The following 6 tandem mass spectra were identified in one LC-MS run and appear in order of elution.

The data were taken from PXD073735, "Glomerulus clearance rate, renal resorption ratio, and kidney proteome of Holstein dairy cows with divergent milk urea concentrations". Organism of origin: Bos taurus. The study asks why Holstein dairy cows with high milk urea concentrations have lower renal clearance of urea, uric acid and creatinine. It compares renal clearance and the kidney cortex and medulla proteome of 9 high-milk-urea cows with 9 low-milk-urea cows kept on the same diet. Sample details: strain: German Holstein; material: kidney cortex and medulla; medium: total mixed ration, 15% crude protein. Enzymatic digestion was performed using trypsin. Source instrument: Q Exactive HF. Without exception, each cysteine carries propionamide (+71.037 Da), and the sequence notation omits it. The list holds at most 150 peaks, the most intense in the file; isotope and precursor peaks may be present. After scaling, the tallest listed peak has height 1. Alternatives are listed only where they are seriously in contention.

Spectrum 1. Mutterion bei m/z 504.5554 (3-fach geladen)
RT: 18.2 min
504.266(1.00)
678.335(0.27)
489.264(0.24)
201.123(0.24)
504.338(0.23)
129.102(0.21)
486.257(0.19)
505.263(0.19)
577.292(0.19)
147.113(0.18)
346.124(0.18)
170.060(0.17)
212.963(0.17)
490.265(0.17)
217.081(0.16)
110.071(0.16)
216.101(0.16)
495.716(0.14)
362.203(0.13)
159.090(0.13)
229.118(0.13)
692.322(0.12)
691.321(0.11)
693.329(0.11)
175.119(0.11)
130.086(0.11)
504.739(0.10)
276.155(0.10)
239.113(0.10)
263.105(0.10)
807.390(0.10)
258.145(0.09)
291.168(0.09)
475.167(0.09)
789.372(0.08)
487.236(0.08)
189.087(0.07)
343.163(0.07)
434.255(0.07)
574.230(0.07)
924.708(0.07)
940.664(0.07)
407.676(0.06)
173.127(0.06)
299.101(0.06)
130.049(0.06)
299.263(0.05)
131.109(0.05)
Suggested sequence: VESEEMETSQAGSK
Probability correct: 0.99
Chemical formula: C59H98N16O28S
Precursor error: -0.9 ppm
Intensity explained: 30%
Cleavages seen: 8 of 13
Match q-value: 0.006
Source protein: Heat shock 70 kDa protein 4 (HSPA4, E1BBY7)
Organism: Bos taurus
Residues whose order the peaks leave open: V1-E2, S3-E5, S9-Q10, G12-S13
Fragment matches: 129.102 y1-18, 130.086 y1-17, 147.113 y1, 201.123 a2, 229.118 b2, 291.168 y3, 346.124 internal-ESE, 362.203 y4, 475.167 internal-ESEE, 574.230 b5, 577.292 y6, 678.335 y7, 789.372 y8-18, 807.390 y8

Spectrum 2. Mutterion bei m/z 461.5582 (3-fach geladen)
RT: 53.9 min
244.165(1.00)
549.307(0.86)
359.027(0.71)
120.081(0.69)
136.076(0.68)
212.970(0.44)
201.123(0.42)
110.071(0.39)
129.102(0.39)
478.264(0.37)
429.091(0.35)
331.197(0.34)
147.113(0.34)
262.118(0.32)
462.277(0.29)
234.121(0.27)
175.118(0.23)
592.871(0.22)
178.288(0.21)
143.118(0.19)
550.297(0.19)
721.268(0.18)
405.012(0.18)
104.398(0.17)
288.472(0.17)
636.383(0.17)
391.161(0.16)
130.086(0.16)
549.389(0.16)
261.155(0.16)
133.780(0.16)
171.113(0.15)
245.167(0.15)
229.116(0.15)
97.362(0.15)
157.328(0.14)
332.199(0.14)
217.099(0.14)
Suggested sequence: NFETNDLAFSPK
Probability correct: 0.99
Chemical formula: C62H91N15O21
Precursor error: +1.0 ppm
Intensity explained: 50%
Cleavages seen: 7 of 11
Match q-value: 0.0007
Source protein: (S)-2-hydroxy-acid oxidase (HAO1, E1BC79)
Organism: Bos taurus
Residues whose order the peaks leave open: N1-F2, T4-L7
Fragment matches: 120.081 immonium F, 129.102 y1-18, 130.086 y1-17, 147.113 y1, 201.123 internal-DL-28, 229.116 internal-DL, 234.121 a2, 244.165 y2, 245.167 y2+i, 262.118 b2, 331.197 y3, 332.199 y3+i, 391.161 b3, 478.264 y4, 549.307 y5

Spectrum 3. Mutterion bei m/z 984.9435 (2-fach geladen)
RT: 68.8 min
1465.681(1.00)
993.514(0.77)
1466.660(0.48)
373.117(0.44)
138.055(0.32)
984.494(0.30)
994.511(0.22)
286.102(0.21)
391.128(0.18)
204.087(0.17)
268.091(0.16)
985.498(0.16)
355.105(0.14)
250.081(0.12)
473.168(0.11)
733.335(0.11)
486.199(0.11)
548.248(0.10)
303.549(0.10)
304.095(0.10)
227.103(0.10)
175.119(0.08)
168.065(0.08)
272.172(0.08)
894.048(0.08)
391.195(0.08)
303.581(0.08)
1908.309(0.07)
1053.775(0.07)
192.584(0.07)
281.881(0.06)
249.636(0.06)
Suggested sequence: ECSIPEMDPYLNAYPR
Probability correct: 0.90
Chemical formula: C86H129N21O28S2
Precursor error: -1.7 ppm
Intensity explained: 54%
Cleavages seen: 6 of 15
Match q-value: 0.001
Residues whose order the peaks leave open: E1-C2, P5-D8, P9-Y14
Fragment matches: 175.119 y1, 227.103 internal-PE, 272.172 y2, 304.095 b2, 373.117 b3-18, 391.128 b3, 391.195 internal-YLN, 473.168 internal-PEMD, 486.199 b4-18, 733.335 y12^2, 993.514 y8, 994.511 y8+i, 1465.681 y12

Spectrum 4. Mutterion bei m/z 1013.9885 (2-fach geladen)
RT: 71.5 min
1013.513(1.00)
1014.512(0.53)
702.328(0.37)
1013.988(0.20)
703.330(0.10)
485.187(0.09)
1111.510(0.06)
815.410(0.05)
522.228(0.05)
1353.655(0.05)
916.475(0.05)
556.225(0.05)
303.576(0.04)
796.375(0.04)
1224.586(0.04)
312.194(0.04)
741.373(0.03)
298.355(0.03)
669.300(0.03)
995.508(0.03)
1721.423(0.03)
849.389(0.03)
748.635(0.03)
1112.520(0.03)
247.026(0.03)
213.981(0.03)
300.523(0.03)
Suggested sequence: STELDKELAEEIFNCSK
Probability correct: 0.90
Chemical formula: C86H139N21O33S
Precursor error: +2.9 ppm
Intensity explained: 17%
Cleavages seen: 6 of 16
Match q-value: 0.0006
Source protein: Uridine phosphorylase (UPP2, A0AAF6DLQ4)
Organism: Bos taurus
Residues whose order the peaks leave open: S1-D5, A9-I12, N14-K17
Fragment matches: 522.228 y4, 669.300 y5, 741.373 y12^2, 916.475 b8, 1013.988 prec^2, 1111.510 y9, 1112.520 y9+i, 1224.586 y10, 1353.655 y11

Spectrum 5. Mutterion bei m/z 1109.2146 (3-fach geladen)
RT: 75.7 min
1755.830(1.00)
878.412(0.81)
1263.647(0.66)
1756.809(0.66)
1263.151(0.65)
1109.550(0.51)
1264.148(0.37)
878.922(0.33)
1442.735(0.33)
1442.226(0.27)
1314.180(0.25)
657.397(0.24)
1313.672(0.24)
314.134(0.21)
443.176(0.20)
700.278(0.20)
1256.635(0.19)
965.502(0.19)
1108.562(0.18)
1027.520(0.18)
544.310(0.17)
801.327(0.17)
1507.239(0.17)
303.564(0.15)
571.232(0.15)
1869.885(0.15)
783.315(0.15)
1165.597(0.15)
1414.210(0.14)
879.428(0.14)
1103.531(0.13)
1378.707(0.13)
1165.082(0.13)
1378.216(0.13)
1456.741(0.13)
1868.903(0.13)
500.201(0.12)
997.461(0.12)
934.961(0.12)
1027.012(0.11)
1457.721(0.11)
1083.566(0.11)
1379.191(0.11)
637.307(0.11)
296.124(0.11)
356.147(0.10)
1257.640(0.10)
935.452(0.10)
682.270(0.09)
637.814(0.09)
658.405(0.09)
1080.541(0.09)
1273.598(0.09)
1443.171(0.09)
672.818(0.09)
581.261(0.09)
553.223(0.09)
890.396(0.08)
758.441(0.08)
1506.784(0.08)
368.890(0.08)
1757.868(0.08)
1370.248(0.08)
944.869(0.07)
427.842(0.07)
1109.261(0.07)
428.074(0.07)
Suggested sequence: SPEEGAETPVYLALLPSDAEGPHGEFISEKR
Probability correct: 0.90
Chemical formula: C147H225N37O51
Precursor error: +2.1 ppm
Intensity explained: 68%
Cleavages seen: 14 of 30
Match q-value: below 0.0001
Source protein: Carbonyl reductase [NADPH] 1 (CBR1, Q3SZD7)
Organism: Bos taurus
Residues whose order the peaks leave open: S1-E3, P9-V10, A13-L14, P16-D18, A19-E20, G21-H23, G24-R31
Fragment matches: 296.124 b3-18, 314.134 b3, 356.147 internal-PEE, 443.176 b4, 500.201 b5, 544.310 internal-PVYLA, 553.223 b6-18, 571.232 b6, 657.397 internal-PVYLAL, 658.405 internal-PVYLAL+i, 682.270 b7-18, 700.278 b7, 783.315 b8-18, 801.327 b8, 878.412 y16^2, 934.961 y17^2, 965.502 y8, 997.461 b10, 1027.012 y19^2, 1027.520 y19^2+i, 1083.566 y20^2, 1103.531 prec-17^3, 1165.082 y21^2, 1256.635 y11, 1257.640 y11+i, 1263.151 y23^2, 1263.647 y23^2+i, 1264.148 y23^2+2i, 1273.598 b12, 1313.672 y24^2, 1314.180 y24^2+i, 1378.216 y25^2, 1378.707 y25^2+i, 1442.226 y27^2, 1442.735 y27^2+i, 1456.741 y13, 1457.721 b14, 1755.830 y16, 1868.903 y17

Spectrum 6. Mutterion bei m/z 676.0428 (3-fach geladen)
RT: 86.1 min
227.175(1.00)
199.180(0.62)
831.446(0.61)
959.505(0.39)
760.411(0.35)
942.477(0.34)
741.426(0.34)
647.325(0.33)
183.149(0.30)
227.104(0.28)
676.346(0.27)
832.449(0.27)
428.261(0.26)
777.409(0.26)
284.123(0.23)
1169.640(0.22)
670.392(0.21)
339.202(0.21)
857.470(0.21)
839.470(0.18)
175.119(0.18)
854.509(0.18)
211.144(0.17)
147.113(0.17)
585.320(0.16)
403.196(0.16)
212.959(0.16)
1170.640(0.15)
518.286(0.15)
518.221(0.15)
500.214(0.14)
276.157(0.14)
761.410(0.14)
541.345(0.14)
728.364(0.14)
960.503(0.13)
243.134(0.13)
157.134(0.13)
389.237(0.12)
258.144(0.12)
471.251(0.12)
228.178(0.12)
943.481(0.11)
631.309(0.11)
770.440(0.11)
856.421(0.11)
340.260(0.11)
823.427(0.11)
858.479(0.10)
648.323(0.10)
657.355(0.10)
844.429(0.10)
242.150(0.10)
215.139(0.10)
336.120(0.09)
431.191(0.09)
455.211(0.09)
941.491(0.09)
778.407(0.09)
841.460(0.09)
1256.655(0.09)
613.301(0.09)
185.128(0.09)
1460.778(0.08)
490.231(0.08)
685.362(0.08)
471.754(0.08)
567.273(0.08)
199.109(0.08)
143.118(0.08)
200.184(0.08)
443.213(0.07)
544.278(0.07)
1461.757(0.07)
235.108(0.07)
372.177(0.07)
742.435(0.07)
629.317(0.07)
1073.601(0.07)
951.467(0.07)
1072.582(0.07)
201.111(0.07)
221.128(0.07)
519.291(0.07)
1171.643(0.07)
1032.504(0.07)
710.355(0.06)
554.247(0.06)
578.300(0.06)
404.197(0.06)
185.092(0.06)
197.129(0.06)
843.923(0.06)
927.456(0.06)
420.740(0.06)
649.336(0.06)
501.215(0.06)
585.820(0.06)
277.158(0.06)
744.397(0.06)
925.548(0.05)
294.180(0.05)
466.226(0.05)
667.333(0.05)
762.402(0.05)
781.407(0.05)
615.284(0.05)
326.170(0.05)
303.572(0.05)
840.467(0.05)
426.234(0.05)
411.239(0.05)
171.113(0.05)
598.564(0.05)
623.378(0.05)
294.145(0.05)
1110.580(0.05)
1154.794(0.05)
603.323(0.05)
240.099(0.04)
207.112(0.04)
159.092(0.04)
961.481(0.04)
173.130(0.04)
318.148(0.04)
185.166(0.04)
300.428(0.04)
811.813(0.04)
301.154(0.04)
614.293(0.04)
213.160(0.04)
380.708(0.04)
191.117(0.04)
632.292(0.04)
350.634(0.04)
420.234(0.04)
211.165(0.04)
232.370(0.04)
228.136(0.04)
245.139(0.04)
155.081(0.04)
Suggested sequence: ILLPEGFSPLQALEELEK
Probability correct: 0.99
Chemical formula: C94H152N20O29
Precursor error: +1.6 ppm
Intensity explained: 60%
Cleavages seen: 15 of 17
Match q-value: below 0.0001
Source protein: WD repeat-containing protein 81 (WDR81, A0A3S5ZPK5)
Organism: Bos taurus
Residues whose order the peaks leave open: P4-E5
Fragment matches: 147.113 y1, 157.134 internal-AL-28, 183.149 internal-LP-28, 185.092 internal-SP, 185.128 internal-AL, 199.109 internal-PE-28, 199.180 a2, 200.184 a2+i, 211.144 internal-LP, 215.139 internal-LE-28, 227.104 internal-PE, 227.175 b2, 228.178 b2+i, 242.150 internal-LQ, 243.134 internal-LE, 258.144 y2-18, 276.157 y2, 277.158 y2+i, 284.123 internal-PEG, 339.202 internal-PLQ, 340.260 b3, 372.177 internal-LEE, 380.708 y6^2, 389.237 y3, 426.234 internal-SPLQ, 431.191 internal-PEGF, 443.213 internal-ALEE, 471.251 y8-18^2, 471.754 y8-18^2+i, 518.221 internal-PEGFS, 518.286 y4, 519.291 y4+i, 585.320 y10^2, 585.820 y10^2+i, 623.378 b6, 629.317 y5-18, 647.325 y5, 648.323 y5+i, 760.411 y6, 761.410 y6+i, 770.440 b7, 831.446 y7, 832.449 y7+i, 839.470 b8-18, 840.467 b8-18+i, 843.923 y15^2, 844.429 y15^2+i, 857.470 b8, 858.479 b8+i, 941.491 y8-18, 942.477 y8-17, 943.481 y8-17+i, 959.505 y8, 960.503 y8+i, 1072.582 y9, 1169.640 y10, 1170.640 y10+i, 1171.643 y10+2i, 1256.655 y11, 1460.778 y13
Probably mixed in: FSMVLPEVEAALAEIPGVR (3+), giving 175.119 y1, 235.108 b2, 428.261 y4, 541.345 y5, 578.300 b5, 670.392 y6, 741.426 y7, 854.509 y8, 925.548 y9, 1032.504 b9